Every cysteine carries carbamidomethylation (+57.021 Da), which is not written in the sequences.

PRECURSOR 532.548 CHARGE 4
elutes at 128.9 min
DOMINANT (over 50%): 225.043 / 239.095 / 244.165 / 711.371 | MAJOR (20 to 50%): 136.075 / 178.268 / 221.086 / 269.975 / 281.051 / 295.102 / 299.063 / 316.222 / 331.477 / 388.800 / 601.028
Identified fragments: Imm-Y at 136.08, y2 at 244.17, b6 at 711.37
Top candidate: KLEPQDIAEAVLYALTQPK (prob. 60%)
Precursor neutral mass: 2126.163 Da

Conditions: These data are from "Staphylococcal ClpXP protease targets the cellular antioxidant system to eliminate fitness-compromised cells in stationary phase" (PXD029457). Sampled organism(s): Staphylococcus aureus. Enzyme: trypsin. Run on Orbitrap Fusion Lumos.